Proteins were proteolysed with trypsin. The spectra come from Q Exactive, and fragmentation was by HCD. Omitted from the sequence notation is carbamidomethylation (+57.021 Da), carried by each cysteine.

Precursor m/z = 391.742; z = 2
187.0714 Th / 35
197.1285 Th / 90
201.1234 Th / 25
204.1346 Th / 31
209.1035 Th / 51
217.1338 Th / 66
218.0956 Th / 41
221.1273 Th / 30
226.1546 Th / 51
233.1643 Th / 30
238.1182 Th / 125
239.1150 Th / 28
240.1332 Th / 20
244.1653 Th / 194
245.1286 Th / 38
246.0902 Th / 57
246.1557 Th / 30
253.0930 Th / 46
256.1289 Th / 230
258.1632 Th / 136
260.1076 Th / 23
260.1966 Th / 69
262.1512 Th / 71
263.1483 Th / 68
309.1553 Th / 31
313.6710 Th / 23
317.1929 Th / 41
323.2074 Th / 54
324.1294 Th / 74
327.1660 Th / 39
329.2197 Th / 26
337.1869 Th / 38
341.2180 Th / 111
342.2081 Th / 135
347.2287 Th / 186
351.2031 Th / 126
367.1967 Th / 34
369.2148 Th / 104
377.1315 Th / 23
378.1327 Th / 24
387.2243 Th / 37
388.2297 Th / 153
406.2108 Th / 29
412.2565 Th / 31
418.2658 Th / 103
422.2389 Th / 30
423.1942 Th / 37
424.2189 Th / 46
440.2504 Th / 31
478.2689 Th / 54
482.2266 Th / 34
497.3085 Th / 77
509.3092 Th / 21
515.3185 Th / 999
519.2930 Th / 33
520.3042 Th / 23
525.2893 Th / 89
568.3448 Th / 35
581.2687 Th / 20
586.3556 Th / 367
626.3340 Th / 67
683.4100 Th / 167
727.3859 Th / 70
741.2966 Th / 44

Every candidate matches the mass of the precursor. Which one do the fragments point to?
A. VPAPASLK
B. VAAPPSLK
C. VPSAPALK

Option A. Per candidate, the matched b and y ions number 9 for A, 4 for B and 5 for C.

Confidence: 99%
Assigned peaks:
  260.1966 y2
  347.2287 y3
  418.2658 y4
  515.3185 y5
  258.1632 y5 2+
  586.3556 y6
  683.4100 y7
  342.2081 y7 2+
  197.1285 b2
  329.2197 y3-H2O
  201.1234 y4-NH3 2+
  497.3085 y5-H2O
  568.3448 y6-H2O
  238.1182 int(PAS-H2O)
  240.1332 int(APA)
  256.1289 int(PAS)
  327.1660 int(APAS)
  337.1869 int(PAPA)
  369.2148 int(PASL)
  424.2189 int(PAPAS)